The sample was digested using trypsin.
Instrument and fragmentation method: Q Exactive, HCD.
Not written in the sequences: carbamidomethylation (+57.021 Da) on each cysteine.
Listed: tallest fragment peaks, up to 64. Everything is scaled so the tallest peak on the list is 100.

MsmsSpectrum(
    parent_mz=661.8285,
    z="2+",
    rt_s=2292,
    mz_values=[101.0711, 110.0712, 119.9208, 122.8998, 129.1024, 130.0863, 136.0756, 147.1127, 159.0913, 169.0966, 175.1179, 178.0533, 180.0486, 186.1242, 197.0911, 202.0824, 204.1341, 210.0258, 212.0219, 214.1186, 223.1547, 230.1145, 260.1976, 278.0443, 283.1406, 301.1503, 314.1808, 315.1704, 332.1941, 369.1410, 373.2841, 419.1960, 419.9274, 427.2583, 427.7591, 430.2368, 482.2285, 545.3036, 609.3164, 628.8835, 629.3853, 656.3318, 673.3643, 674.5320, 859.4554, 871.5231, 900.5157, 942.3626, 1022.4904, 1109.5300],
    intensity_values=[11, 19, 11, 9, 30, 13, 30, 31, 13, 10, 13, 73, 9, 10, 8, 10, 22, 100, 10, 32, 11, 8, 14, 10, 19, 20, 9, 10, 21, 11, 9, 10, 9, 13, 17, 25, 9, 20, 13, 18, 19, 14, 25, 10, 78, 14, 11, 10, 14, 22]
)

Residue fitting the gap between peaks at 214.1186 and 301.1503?
The gap equals 87.0317 and corresponds to serine (S), which has a residue mass of 87.0320.

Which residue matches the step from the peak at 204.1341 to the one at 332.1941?
They sit 128.0600 apart, and that matches glutamine (Q) (residue mass 128.0586).

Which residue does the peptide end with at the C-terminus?
K, lysine.

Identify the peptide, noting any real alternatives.
VNSYWQNVQGK
Posterior probability: 0.99

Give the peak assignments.
y1 147.1127; y2 204.1341; y3 332.1941; y5 545.3036; y6 673.3643; y9 1109.5300; b2 214.1186; b3 301.1503; y1-H2O 129.1024; y1-NH3 130.0863; y3-H2O 314.1808; y3-NH3 315.1704; y6-NH3 656.3318; b2-NH3 197.0911; b3-H2O 283.1406; a2 186.1242; internal-NS 202.0824; immonium Q 101.0711; immonium Y 136.0756; immonium W 159.0913

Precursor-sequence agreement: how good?
Taking 661.8280 as the calculated m/z, the error equals +0.7 ppm.

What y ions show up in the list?
y1, y2, y3, y5, y6 and y9.

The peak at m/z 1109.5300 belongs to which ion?
Identity of m/z 1109.5300: y9 - the last 9 residues (SYWQNVQGK), charge 1+.

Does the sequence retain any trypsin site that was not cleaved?
The peptide contains none.